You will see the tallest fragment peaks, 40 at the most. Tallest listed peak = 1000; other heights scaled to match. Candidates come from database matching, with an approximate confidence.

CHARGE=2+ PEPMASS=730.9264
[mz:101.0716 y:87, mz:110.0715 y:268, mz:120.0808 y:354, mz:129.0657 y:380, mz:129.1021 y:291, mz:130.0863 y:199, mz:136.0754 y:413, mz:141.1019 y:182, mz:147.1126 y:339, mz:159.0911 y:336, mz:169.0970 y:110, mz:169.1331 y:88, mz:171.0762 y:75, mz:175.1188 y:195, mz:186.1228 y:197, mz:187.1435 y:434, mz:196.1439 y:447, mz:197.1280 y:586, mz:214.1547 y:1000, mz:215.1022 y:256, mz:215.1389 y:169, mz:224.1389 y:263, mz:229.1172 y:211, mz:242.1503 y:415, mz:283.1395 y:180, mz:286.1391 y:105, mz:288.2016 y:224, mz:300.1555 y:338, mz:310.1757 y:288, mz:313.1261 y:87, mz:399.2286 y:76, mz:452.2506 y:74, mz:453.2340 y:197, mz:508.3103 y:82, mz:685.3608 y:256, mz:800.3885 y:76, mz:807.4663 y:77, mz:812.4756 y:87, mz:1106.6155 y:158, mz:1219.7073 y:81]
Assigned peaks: y1 +K at 147.1126 | y2 +Y at 310.1757 | y4 +VV at 508.3103 | y6 +NK[+57.0215] at 807.4663 | y9 +DAI at 1106.6155 | y10 +I at 1219.7073 | b2 +QI at 242.1503 | y1-H2O at 129.1021 | y1-NH3 at 130.0863 | b2-H2O at 224.1389 | b4-H2O at 452.2506 | b4-NH3 at 453.2340 | a1 at 101.0716 | a2 at 214.1547 | int(IDA) at 300.1555 | imm. Y at 136.0754
Likeliest peptide: QIIDAINK[+57.0215]VVYK, 75%
Neutral mass: 1459.838 Da

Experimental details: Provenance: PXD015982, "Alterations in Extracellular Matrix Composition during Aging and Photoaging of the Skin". The sample analysed here came from Homo sapiens. Experimental condition: material: skin, inner arm (sun-protected). Peptides were produced with trypsin as the protease. Spectra from LTQ Orbitrap Velos.